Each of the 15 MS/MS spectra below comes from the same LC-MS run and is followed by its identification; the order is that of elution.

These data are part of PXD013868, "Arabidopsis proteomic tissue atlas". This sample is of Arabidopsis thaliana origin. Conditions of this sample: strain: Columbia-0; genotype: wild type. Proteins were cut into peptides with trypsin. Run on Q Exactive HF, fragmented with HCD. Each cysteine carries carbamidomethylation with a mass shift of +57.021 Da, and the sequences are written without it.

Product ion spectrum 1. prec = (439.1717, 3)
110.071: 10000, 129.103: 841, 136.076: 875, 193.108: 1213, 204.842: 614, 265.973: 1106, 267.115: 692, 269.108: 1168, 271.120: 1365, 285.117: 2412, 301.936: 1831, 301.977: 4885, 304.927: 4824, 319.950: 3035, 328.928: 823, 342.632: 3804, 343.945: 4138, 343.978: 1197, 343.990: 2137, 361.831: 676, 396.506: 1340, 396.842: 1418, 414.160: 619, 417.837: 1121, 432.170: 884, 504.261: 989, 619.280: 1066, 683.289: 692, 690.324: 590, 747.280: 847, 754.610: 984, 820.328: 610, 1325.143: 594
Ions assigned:
| m/z | ion |
|---|---|
| 110.071 | immonium H |
| 342.632 | b5^2 |
| 285.117 | b4^2 |
| 269.108 | b2 |
| 417.837 | precursor-CH4SO^3 |
| 432.170 | b3 |
| 136.076 | immonium Y |
| 747.280 | y5 |
| 414.160 | b3-H2O |
Proposed sequence: HMYHDM(+15.99)YM(+15.99)R [0.99]
Molecular formula: C55H78N16O16S3
Calculated mass: 1314.4944 Da
Precursor error: -0.8 ppm
Precursor neutral mass: 1314.493 Da

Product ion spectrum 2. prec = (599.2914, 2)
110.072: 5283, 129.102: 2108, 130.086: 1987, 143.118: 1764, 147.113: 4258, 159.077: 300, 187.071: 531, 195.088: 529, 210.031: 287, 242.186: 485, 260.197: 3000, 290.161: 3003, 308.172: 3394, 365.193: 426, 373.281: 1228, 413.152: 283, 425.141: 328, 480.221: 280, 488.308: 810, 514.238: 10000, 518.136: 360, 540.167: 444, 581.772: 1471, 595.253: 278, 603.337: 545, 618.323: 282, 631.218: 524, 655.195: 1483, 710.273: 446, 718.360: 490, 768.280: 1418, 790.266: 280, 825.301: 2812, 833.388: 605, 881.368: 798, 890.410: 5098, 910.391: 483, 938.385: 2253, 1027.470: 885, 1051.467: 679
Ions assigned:
| m/z | ion |
|---|---|
| 514.238 | y9^2 |
| 110.072 | immonium H |
| 890.410 | y8 |
| 147.113 | y1 |
| 308.172 | b3 |
| 290.161 | b3-H2O |
| 260.197 | y2 |
| 825.301 | b8 |
| 938.385 | b9 |
| 129.102 | y1-H2O |
| 130.086 | y1-NH3 |
| 143.118 | a2 |
| 373.281 | y3 |
| 1027.470 | y9 |
| 488.308 | y4 |
| 1051.467 | b10 |
| 833.388 | y7 |
| 603.337 | y5 |
| 195.088 | int HG |
| 718.360 | y6 |
| 242.186 | y2-H2O |
| 910.391 | a9 |
| 710.273 | b7 |
| 365.193 | b4 |
| 425.141 | int HGDD |
| 413.152 | b8^2 |
| 480.221 | b5 |
| 595.253 | b6 |
Proposed sequence: GIHGDDDDILK [0.99]
Molecular formula: C50H80N14O20
Calculated mass: 1196.5673 Da
Precursor error: +0.8 ppm
Precursor neutral mass: 1196.568 Da

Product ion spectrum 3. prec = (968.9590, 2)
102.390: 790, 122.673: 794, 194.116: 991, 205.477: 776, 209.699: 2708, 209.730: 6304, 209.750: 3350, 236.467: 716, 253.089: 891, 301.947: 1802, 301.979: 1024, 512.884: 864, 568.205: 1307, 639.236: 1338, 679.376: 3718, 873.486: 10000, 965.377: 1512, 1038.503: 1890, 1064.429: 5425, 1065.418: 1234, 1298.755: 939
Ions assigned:
| m/z | ion |
|---|---|
| 873.486 | y9 |
| 1064.429 | b9 |
| 679.376 | y7 |
| 965.377 | b8 |
| 639.236 | b6 |
| 568.205 | b5 |
| 253.089 | b2 |
Proposed sequence: HDDEAAYYVPPPPPSGPK [0.90]
Molecular formula: C89H125N21O28
Calculated mass: 1935.9003 Da
Precursor error: +1.6 ppm
Precursor neutral mass: 1935.903 Da

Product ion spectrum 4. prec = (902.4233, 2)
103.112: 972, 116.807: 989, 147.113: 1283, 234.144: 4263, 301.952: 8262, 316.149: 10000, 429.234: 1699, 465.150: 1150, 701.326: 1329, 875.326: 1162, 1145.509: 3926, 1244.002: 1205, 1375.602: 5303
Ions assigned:
| m/z | ion |
|---|---|
| 316.149 | b3 |
| 1375.602 | y12 |
| 234.144 | y2 |
| 1145.509 | y10 |
| 429.234 | b4 |
| 701.326 | y6 |
| 147.113 | y1 |
Proposed sequence: SDLITESDLEHQSDSK [0.90]
Molecular formula: C73H118N20O33
Calculated mass: 1802.8170 Da
Precursor error: +8.3 ppm
Precursor neutral mass: 1802.832 Da

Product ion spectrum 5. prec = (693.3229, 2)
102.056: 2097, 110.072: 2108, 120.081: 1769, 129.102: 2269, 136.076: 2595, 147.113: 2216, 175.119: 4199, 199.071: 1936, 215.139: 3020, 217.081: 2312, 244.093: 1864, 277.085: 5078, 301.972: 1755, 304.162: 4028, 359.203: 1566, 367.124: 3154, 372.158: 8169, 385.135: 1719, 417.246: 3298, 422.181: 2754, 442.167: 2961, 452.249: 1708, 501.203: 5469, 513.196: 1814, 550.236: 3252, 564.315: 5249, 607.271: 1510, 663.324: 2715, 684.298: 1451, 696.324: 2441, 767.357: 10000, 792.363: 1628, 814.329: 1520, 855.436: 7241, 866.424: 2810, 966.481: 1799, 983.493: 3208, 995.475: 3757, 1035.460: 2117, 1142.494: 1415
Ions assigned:
| m/z | ion |
|---|---|
| 855.436 | y6 |
| 564.315 | y4 |
| 175.119 | y1 |
| 304.162 | y2 |
| 417.246 | y3 |
| 983.493 | y7 |
| 136.076 | immonium Y |
| 102.056 | a1 |
| 513.196 | b5-H2O |
| 120.081 | immonium F |
| 385.135 | b4-H2O |
Proposed sequence: EGSEQYQFIER [0.95]
Molecular formula: C60H88N16O22
Calculated mass: 1384.6259 Da
Precursor error: +3.8 ppm
Precursor neutral mass: 1384.631 Da

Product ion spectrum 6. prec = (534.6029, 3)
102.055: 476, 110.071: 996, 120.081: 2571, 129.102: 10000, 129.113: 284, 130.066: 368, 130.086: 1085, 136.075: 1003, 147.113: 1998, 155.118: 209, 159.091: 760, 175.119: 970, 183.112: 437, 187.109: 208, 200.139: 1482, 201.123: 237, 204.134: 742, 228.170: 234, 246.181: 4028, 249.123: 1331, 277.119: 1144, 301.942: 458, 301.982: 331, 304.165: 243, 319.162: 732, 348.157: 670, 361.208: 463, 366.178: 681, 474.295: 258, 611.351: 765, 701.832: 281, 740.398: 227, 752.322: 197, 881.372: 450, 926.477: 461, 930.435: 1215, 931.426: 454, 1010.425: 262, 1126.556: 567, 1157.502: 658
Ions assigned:
| m/z | ion |
|---|---|
| 129.102 | y1-H2O |
| 246.181 | y2 |
| 120.081 | immonium F |
| 147.113 | y1 |
| 200.139 | b2 |
| 249.123 | int FE-CO |
| 277.119 | int FE |
| 130.086 | y1-NH3 |
| 110.071 | immonium H |
| 611.351 | y5 |
| 159.091 | immonium W |
| 366.178 | int HID |
| 348.157 | int FEA |
| 1126.556 | y9 |
| 102.055 | immonium E |
| 361.208 | y3 |
| 926.477 | y7 |
| 183.112 | b2-NH3 |
| 701.832 | y11^2 |
| 474.295 | y4 |
| 228.170 | y2-H2O |
| 740.398 | y6 |
Proposed sequence: AKFEAEWEHIDVK [0.99]
Molecular formula: C74H108N18O22
Calculated mass: 1600.7886 Da
Precursor error: -1.1 ppm
Precursor neutral mass: 1600.787 Da

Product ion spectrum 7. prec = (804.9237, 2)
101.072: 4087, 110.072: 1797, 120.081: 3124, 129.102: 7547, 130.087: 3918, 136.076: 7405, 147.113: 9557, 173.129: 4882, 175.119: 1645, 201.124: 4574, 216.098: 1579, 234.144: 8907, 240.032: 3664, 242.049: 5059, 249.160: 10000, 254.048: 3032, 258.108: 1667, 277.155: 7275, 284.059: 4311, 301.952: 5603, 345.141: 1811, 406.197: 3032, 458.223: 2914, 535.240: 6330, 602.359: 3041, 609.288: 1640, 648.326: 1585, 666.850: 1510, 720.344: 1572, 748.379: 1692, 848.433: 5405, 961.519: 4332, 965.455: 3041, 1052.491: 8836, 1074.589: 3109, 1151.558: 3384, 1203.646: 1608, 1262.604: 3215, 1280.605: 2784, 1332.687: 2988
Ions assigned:
| m/z | ion |
|---|---|
| 249.160 | a2 |
| 147.113 | y1 |
| 234.144 | y2 |
| 129.102 | y1-H2O |
| 136.076 | immonium Y |
| 277.155 | b2 |
| 535.240 | b4 |
| 848.433 | y7 |
| 173.129 | int IS-CO |
| 201.124 | int IS |
| 961.519 | y8 |
| 130.087 | y1-NH3 |
| 1262.604 | b10 |
| 1074.589 | y9 |
| 406.197 | b3 |
| 1332.687 | y11 |
| 748.379 | y12^2 |
| 1203.646 | y10 |
| 648.326 | b5 |
| 720.344 | y6 |
| 666.850 | y11^2 |
Proposed sequence: LYEELLKEDEISK [0.99]
Molecular formula: C72H117N15O26
Calculated mass: 1607.8294 Da
Precursor error: +2.1 ppm
Precursor neutral mass: 1607.833 Da

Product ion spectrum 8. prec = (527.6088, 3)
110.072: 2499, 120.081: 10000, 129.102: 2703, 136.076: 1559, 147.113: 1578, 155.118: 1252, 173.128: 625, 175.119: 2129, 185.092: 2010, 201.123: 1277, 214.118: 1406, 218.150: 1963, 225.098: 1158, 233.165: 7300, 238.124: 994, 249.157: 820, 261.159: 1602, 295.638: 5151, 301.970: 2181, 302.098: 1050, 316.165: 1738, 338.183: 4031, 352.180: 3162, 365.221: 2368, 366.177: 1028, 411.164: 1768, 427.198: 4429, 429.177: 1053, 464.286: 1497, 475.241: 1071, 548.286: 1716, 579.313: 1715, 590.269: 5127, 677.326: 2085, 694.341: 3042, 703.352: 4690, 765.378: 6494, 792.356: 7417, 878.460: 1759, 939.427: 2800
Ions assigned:
| m/z | ion |
|---|---|
| 120.081 | immonium F |
| 765.378 | y7 |
| 295.638 | b5^2 |
| 590.269 | b5 |
| 703.352 | b6 |
| 338.183 | b3 |
| 352.180 | b6^2 |
| 694.341 | y6 |
| 129.102 | y1-H2O |
| 110.072 | immonium H |
| 365.221 | y3 |
| 218.150 | y2 |
| 878.460 | y8 |
| 579.313 | y5 |
| 147.113 | y1 |
| 464.286 | y4 |
| 201.123 | y2-NH3 |
| 225.098 | b2 |
| 475.241 | b4 |
| 302.098 | int ADD |
| 366.177 | int LHD |
| 238.124 | b4^2 |
Proposed sequence: SHLHDLLADDVFAK [0.99]
Molecular formula: C71H109N19O22
Calculated mass: 1579.7995 Da
Precursor error: +3.2 ppm
Precursor neutral mass: 1579.805 Da
Probably mixed in: LFDEMLER (2+, m/z 526.76): y1 175.119, b2 261.159, y4 548.286, y5 677.326, y6 792.356, y7 939.427

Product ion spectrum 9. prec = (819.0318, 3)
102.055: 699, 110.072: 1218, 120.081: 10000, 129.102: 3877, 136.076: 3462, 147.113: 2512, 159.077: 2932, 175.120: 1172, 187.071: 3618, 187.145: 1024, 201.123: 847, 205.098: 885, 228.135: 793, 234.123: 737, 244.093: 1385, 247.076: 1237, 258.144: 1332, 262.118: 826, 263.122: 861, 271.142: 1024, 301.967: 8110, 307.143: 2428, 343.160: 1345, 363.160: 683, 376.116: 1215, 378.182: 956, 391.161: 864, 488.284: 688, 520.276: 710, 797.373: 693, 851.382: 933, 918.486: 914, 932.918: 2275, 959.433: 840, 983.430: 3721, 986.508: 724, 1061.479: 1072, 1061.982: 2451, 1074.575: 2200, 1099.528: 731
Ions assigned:
| m/z | ion |
|---|---|
| 120.081 | immonium F |
| 129.102 | y1-H2O |
| 983.430 | y16^2 |
| 187.071 | b2 |
| 136.076 | immonium Y |
| 159.077 | a2 |
| 147.113 | y1 |
| 1061.982 | y18^2 isotope |
| 307.143 | y2 |
| 932.918 | y15^2 |
| 258.144 | int KE |
| 1061.479 | y18^2 |
| 378.182 | y3 |
| 851.382 | y14^2 |
| 205.098 | int FG |
| 391.161 | b4 |
| 201.123 | int VT |
| 102.055 | immonium E |
Proposed sequence: GEFGVTYLCTDKETDDVFACK [0.90]
Molecular formula: C106H159N25O38S2
Calculated mass: 2454.0719 Da
Precursor error: +0.7 ppm
Precursor neutral mass: 2454.074 Da

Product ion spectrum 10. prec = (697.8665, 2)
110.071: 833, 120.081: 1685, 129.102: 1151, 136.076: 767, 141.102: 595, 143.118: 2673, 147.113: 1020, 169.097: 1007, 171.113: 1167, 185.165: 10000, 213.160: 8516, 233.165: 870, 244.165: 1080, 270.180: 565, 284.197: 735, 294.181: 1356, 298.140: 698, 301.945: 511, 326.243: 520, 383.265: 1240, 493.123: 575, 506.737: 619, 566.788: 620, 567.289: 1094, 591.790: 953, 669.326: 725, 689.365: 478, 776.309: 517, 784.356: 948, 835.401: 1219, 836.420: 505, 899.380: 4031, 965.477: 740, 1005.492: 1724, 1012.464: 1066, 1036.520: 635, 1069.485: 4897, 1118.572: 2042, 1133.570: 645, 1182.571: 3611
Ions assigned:
| m/z | ion |
|---|---|
| 185.165 | a2 |
| 213.160 | b2 |
| 1069.485 | y9 |
| 899.380 | y7 |
| 1182.571 | y10 |
| 143.118 | int LG-CO |
| 1118.572 | y10-CH4SO |
| 1005.492 | y9-CH4SO |
| 120.081 | immonium F |
| 294.181 | y2 |
| 383.265 | b4 |
| 171.113 | int LG |
| 129.102 | y1-H2O |
| 1012.464 | y8 |
| 147.113 | y1 |
| 591.790 | y10^2 |
| 784.356 | y6 |
| 284.197 | int LGI |
| 669.326 | y5 |
| 506.737 | y8^2 |
| 493.123 | int DDM(+15.99)D |
| 270.180 | int VLG |
| 326.243 | b3 |
Proposed sequence: LVLGIDDM(+15.99)DIFK [0.99]
Molecular formula: C63H103N13O20S
Calculated mass: 1393.7163 Da
Precursor error: +1.5 ppm
Precursor neutral mass: 1393.718 Da

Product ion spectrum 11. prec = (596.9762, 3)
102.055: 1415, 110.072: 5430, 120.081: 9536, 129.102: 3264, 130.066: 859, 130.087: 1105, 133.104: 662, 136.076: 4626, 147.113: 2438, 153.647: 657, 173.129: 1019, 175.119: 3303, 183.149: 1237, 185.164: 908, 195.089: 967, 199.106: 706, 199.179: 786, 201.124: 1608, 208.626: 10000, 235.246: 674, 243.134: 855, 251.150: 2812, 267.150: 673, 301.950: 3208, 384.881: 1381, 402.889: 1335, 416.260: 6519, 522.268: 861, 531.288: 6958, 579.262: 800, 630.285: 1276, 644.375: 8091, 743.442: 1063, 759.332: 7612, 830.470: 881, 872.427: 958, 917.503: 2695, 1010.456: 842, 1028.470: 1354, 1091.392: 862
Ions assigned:
| m/z | ion |
|---|---|
| 644.375 | y6 |
| 759.332 | b6 |
| 531.288 | y5 |
| 416.260 | y4 |
| 110.072 | immonium H |
| 136.076 | immonium Y |
| 175.119 | y1 |
| 251.150 | b2 |
| 917.503 | y9 |
| 201.124 | int LS |
| 102.055 | immonium E |
| 1028.470 | b9-H2O |
| 630.285 | b5 |
| 743.442 | y7 |
| 173.129 | int LS-CO |
| 872.427 | b7 |
| 830.470 | y8 |
| 243.134 | int EI |
Proposed sequence: HLSYEEISSVIDGALR [0.99]
Molecular formula: C78H125N21O27
Calculated mass: 1787.9054 Da
Precursor error: +0.8 ppm
Precursor neutral mass: 1787.907 Da

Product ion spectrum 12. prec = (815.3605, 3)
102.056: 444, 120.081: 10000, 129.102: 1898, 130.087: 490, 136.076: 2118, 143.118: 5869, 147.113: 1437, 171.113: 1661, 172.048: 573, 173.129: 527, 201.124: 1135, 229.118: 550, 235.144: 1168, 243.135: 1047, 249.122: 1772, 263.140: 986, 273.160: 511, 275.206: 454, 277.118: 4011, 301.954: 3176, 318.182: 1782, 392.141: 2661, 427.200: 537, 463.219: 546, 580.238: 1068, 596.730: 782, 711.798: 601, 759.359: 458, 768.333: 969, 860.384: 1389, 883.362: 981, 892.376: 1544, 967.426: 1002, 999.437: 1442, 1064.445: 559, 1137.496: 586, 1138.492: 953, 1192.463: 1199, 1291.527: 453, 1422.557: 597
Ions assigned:
| m/z | ion |
|---|---|
| 120.081 | immonium F |
| 143.118 | a2 |
| 277.118 | int FE |
| 129.102 | y1-H2O |
| 318.182 | b3 |
| 249.122 | int FE-CO |
| 171.113 | b2 |
| 892.376 | y16^2 |
| 999.437 | y18^2 |
| 147.113 | y1 |
| 1192.463 | y11 |
| 201.124 | int VT |
| 580.238 | y5 |
| 967.426 | y18-CH4SO^2 |
| 883.362 | y8 |
| 768.333 | y14^2 |
| 596.730 | y11^2 |
| 711.798 | y13^2 |
| 1422.557 | y13 |
| 1137.496 | y20^2 |
| 173.129 | int VT-CO |
| 130.087 | y1-NH3 |
| 1291.527 | y12 |
| 102.056 | immonium E |
Proposed sequence: GIFEDVTM(+15.99)IMVGDHGM(+15.99)VGTCDK [0.98]
Molecular formula: C101H162N26O36S4
Calculated mass: 2443.0528 Da
Precursor error: +2.8 ppm
Precursor neutral mass: 2443.060 Da

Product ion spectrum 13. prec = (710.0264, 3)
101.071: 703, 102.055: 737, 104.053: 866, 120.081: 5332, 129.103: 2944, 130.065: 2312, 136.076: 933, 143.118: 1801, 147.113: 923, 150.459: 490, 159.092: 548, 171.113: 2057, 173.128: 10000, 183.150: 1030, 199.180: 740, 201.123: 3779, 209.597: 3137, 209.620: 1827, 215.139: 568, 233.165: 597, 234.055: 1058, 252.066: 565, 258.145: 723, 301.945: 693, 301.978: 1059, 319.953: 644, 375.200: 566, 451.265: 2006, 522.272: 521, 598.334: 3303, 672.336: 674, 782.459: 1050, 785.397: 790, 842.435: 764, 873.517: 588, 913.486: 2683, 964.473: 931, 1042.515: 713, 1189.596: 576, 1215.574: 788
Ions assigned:
| m/z | ion |
|---|---|
| 173.128 | a2 |
| 120.081 | immonium F |
| 201.123 | b2 |
| 598.334 | y4 |
| 913.486 | y7 |
| 451.265 | y3 |
| 782.459 | y6 |
| 136.076 | immonium Y |
| 964.473 | y16^2 |
| 104.053 | immonium M |
| 1215.574 | b11 |
| 102.055 | immonium E |
| 258.145 | int VSA |
| 1189.596 | y9 |
Proposed sequence: TVSALSHNEFEMALFYLR [0.90]
Molecular formula: C97H146N24O28S
Calculated mass: 2127.0459 Da
Precursor error: +5.4 ppm
Precursor neutral mass: 2127.057 Da

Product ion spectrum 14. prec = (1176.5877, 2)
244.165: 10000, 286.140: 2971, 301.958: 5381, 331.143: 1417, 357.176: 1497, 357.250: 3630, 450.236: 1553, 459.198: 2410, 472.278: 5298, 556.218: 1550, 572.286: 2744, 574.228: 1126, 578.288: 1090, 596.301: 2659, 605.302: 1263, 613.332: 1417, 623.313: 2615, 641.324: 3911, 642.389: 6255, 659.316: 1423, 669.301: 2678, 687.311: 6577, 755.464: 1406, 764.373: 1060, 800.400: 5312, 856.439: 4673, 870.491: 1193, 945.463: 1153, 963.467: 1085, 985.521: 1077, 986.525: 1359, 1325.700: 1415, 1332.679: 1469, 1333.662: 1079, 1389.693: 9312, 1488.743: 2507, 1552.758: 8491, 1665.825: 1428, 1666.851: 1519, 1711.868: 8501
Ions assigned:
| m/z | ion |
|---|---|
| 244.165 | y2 |
| 1389.693 | y13 |
| 1552.758 | y14 |
| 687.311 | b7 |
| 642.389 | y6 |
| 800.400 | b8 |
| 472.278 | y4 |
| 357.250 | y3 |
| 286.140 | b3 |
| 669.301 | b7-H2O |
| 623.313 | y11^2 |
| 556.218 | b6-H2O |
| 357.176 | b4 |
| 1332.679 | y12 |
| 1665.825 | y15 |
| 659.316 | a7 |
| 331.143 | int GCL |
| 1325.700 | y13-CH4SO |
| 755.464 | y7 |
| 870.491 | y8 |
| 945.463 | b9-H2O |
| 574.228 | b6 |
| 963.467 | b9 |
| 985.521 | y9 |
Proposed sequence: DLGAGCLLYGSM(+15.99)LDDIGIDLPK [0.90]
Molecular formula: C102H166N24O35S2
Calculated mass: 2351.1389 Da
Precursor error: +9.3 ppm
Precursor neutral mass: 2351.161 Da

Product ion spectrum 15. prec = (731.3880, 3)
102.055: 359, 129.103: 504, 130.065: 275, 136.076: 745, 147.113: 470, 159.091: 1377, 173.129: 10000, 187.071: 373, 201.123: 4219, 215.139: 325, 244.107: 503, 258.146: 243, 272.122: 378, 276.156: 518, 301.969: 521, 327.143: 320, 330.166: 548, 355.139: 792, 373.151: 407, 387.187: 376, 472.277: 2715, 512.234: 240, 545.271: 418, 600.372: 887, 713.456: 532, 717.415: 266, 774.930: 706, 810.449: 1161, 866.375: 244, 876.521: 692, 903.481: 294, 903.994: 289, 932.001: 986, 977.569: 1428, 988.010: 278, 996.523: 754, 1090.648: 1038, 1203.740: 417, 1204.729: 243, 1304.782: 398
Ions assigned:
| m/z | ion |
|---|---|
| 173.129 | a2 |
| 201.123 | b2 |
| 472.277 | y4 |
| 977.569 | y8 |
| 159.091 | immonium W |
| 810.449 | y14^2 |
| 1090.648 | y9 |
| 932.001 | y16^2 |
| 600.372 | y5 |
| 355.139 | int EGW-H2O |
| 996.523 | y17^2 |
| 136.076 | immonium Y |
| 774.930 | y13^2 |
| 876.521 | y7 |
| 330.166 | b3 |
| 713.456 | y6 |
| 276.156 | y2 |
| 129.103 | y1-H2O |
| 244.107 | int GW |
| 147.113 | y1 |
| 1203.740 | y10 |
| 373.151 | int EGW |
| 1304.782 | y11 |
| 387.187 | b4 |
| 187.071 | int EG |
| 102.055 | immonium E |
| 215.139 | int TL |
| 903.481 | y15^2 |
| 988.010 | y17-NH3^2 |
| 717.415 | y12^2 |
| 258.146 | y2-H2O |
Proposed sequence: SLEGWADETLLTYLKPVEK [0.99]
Molecular formula: C101H158N22O32
Calculated mass: 2191.1413 Da
Precursor error: +0.4 ppm
Precursor neutral mass: 2191.142 Da